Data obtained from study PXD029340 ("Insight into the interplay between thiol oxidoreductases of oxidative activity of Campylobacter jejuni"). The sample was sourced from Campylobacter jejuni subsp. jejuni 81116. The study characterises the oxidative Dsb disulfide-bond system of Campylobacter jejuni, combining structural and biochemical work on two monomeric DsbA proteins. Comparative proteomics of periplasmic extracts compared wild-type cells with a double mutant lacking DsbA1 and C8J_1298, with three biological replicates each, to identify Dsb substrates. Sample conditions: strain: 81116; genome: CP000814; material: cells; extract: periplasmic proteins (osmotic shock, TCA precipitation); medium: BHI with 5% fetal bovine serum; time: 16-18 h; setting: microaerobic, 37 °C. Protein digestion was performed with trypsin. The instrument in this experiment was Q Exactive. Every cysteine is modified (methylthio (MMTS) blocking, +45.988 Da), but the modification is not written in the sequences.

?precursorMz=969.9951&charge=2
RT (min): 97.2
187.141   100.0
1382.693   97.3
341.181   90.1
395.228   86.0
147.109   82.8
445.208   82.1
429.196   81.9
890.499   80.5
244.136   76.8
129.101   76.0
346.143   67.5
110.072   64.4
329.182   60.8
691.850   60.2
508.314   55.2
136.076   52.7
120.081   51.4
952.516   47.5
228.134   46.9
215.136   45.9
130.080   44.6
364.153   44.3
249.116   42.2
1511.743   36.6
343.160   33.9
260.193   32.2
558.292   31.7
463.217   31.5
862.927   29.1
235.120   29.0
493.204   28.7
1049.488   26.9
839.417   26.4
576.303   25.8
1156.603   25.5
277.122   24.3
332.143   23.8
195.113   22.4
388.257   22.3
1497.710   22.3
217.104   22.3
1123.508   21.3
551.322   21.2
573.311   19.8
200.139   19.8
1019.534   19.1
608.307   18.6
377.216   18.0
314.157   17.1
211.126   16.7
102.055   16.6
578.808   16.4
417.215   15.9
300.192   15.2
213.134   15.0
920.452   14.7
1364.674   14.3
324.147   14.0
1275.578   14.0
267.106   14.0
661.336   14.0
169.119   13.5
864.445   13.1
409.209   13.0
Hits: {"TINLDPEHEPEIYGAIK": 0.99}
Mods: none
Elemental formula: C87H135N21O29
Theoretical neutral mass: 1937.9735 Da
Share of listed intensity explained: 42%
Cleavages seen: 11 of 16
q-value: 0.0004
Protein match: Phosphoenolpyruvate carboxykinase (ATP) (pckA, A8FLY1)
Protein's organism: Campylobacter jejuni
Measured neutral mass: 1937.976 Da
Order not fixed by the main ion series: T1-I2, P6-E7, P10-E11, G14-A15, I16-K17
Interpreted peaks: imm. E at 102.055, imm. H at 110.072, y1-H2O at 129.101, imm. Y at 136.076, a2 at 187.141, b2 at 215.136, y2 at 260.193, b3 at 329.182, internal NLD at 343.160, y4 at 388.257, internal EIYG at 463.217, internal PEHE at 493.204, y5 at 551.322, y10²⁺ at 578.808, y12²⁺ at 691.850, y15²⁺ at 862.927, y8 at 890.499, b8 at 920.452, y9 at 1019.534, b9 at 1049.488, y10 at 1156.603, b11 at 1275.578, y12-H2O at 1364.674, y12 at 1382.693, y13 at 1497.710